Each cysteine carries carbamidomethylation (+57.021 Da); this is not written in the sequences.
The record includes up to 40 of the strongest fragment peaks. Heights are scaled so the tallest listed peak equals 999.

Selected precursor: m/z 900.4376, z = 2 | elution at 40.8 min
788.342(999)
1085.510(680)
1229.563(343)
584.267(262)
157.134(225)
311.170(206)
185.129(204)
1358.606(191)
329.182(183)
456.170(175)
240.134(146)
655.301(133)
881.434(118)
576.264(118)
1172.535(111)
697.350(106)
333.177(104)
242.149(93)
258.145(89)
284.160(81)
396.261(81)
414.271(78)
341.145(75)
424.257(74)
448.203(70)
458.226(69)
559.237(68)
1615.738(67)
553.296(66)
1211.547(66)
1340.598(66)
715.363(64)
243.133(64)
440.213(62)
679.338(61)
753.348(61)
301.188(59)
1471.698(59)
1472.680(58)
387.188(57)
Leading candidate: ALGSLEGSPSLPDQDKAD (prob. 99%)
PTMs: none | Monoisotopic mass: 1798.8585 Da | Precursor error: +1.2 ppm | Bond coverage: 11 of 17 | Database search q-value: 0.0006 | Species: Mus musculus | Precursor neutral mass: 1798.861 Da | Termini: one end was not made by the enzyme
Peak labels: 157.134: a2, 185.129: b2, 240.134: int. LGS-H2O, 242.149: b3, 243.133: int. LE, 258.145: int. LGS, 301.188: a4, 311.170: b4-H2O, 329.182: b4, 333.177: y3, 341.145: int. PDQ, 387.188: int. GSLE, 424.257: b5-H2O, 448.203: y4, 456.170: int. PDQD, 553.296: b6-H2O, 559.237: y5-NH3, 576.264: y5, 584.267: int. PDQDK, 655.301: int. PDQDKA, 697.350: b8-H2O, 715.363: b8, 788.342: y7, 881.434: b10-H2O, 1085.510: y10, 1172.535: y11, 1211.547: y12-H2O, 1229.563: y12, 1340.598: y13-H2O, 1358.606: y13, 1471.698: y14, 1615.738: y16

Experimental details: Sample source (organism): Mus musculus. Proteins were cut into peptides with trypsin. Spectra from Q Exactive, fragmentation method HCD.